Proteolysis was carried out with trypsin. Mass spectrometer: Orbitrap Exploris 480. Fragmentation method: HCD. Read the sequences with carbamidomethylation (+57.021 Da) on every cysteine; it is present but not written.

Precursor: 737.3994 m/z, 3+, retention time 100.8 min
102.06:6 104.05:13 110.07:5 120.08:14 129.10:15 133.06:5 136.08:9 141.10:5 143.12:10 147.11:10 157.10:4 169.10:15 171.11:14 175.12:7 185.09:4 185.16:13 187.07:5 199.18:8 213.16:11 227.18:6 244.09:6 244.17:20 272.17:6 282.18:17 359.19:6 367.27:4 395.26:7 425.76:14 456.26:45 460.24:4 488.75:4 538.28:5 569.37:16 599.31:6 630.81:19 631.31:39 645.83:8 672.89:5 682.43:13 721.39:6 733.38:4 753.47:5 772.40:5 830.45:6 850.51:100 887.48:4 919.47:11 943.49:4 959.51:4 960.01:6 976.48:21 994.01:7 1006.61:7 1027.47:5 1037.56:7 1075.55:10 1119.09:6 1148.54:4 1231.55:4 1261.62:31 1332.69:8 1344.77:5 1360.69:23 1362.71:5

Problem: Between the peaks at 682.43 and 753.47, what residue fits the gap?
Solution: The interval measures 71.04 and matches alanine (A), residue mass 71.04.

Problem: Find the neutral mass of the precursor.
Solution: Taking the proton mass 1.00728 off the m/z and then multiplying by 3 gives 2209.176 Da.

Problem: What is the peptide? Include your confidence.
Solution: RLNETTGFGVEGVPALIPPSR (confident)

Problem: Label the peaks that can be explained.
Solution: {"E immonium": 102.06, "F immonium": 120.08, "GV-CO internal": 129.10, "PA-CO internal": 141.10, "GV internal": 157.10, "PA internal": 169.10, "y1": 175.12, "PS internal": 185.09, "EG internal": 187.07, "LI-CO internal": 199.18, "LI internal": 227.18, "NE internal": 244.09, "PAL internal": 282.18, "PALI internal": 395.26, "y8²⁺": 425.76, "y4": 456.26, "b8²⁺": 460.24, "b9²⁺": 488.75, "b10²⁺": 538.28, "b12²⁺": 631.31, "y6": 682.43, "y7": 753.47, "b7": 772.40, "y8": 850.51, "b8": 919.47, "b9": 976.48, "y10": 1006.61, "b10": 1075.55, "b12": 1261.62, "a13": 1332.69, "b13": 1360.69}

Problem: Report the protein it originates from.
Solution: Phenylalanine-4-hydroxylase (phhA, Q1MI56, Rhizobium johnstonii), residues 70 to 90; number of other genes with the same peptide: 13.